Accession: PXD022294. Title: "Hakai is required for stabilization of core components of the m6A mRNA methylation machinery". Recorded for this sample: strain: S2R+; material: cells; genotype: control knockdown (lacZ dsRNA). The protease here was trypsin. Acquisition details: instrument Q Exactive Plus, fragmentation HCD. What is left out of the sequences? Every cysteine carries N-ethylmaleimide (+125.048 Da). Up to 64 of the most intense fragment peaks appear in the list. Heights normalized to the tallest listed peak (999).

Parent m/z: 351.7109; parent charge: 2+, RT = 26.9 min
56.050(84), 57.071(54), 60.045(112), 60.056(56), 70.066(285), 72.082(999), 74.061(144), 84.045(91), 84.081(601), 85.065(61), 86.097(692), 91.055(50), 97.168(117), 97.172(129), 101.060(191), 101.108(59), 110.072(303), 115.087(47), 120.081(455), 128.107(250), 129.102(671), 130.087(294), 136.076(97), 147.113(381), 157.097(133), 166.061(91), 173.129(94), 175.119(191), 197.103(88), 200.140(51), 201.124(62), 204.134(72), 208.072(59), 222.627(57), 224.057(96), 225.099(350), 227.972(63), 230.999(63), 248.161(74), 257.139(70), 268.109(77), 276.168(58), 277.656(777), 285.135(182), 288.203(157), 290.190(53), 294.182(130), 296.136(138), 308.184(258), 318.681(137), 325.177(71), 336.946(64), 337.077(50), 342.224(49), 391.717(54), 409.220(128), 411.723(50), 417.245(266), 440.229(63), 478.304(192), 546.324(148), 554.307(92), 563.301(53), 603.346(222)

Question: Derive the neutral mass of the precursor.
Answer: 701.407 Da, from (m/z − 1.00728) × 2.

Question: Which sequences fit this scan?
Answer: VGGLGATK, probability 90%

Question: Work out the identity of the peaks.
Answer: 147.11 is y1 | 248.16 is y2 | 546.32 is y6 | 603.35 is y7 | 157.10 is b2 | 130.09 is y1-NH3 | 129.10 is a2 | 72.08 is Imm-V | 74.06 is Imm-T | 84.08 is Imm-K-NH3 | 86.10 is Imm-L/I | 101.11 is Imm-K

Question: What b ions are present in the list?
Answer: b2.